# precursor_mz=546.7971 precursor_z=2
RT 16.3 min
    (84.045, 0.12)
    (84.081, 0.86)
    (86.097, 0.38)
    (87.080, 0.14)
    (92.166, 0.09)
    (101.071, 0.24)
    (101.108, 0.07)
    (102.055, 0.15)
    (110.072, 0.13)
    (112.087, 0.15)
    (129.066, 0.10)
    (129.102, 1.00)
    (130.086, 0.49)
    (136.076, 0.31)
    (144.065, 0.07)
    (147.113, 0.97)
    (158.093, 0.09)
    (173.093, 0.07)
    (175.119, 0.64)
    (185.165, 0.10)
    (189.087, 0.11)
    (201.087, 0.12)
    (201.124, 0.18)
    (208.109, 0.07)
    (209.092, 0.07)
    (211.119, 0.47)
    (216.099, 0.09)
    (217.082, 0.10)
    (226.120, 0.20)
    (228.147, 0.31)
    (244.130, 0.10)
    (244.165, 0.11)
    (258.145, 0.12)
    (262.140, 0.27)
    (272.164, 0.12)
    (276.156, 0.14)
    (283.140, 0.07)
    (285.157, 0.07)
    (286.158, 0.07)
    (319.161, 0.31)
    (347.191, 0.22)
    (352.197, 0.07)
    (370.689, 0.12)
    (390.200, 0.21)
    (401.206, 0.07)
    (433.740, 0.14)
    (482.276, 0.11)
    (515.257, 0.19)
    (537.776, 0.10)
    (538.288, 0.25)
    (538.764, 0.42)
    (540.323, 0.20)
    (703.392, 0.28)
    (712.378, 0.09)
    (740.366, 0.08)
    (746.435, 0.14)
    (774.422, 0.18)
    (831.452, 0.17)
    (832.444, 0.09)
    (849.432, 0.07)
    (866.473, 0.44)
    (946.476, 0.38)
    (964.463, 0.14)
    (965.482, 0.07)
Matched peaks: 147.11 = y_1+ | 262.14 = y_2+ | 319.16 = y_3+ | 390.20 = y_4+ | 540.32 = b_5+ | 703.39 = b_6+ | 352.20 = b_6++ | 774.42 = b_7+ | 831.45 = b_8+ | 946.48 = b_9+ | 129.10 = y_1-H2O+ | 130.09 = y_1-NH3+ | 244.13 = y_2-H2O+ | 746.44 = a_7+ | 538.29 = p-NH3++ | 84.05 = Q-NH3 immonium | 84.08 = K-NH3 immonium | 86.10 = L/I immonium | 101.07 = Q immonium | 101.11 = K immonium | 112.09 = R-NH3 immonium | 136.08 = Y immonium
Proposed peptide: RLQAAYAGDK (prob. 99%)
Bond coverage: 5 of 9; Protein match: Spectrin beta chain, non-erythrocytic 1 (Sptbn1, Q62261); Residues: 1869-1878; Peptide ends: one end was not made by the enzyme

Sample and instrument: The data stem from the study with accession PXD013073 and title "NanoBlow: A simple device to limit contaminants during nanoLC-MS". The sample comes from Mus musculus. Sample details: material: brain tryptic digest; dose: 100 ng peptide injected. The proteins underwent trypsin digestion. Acquisition: HCD on Q Exactive.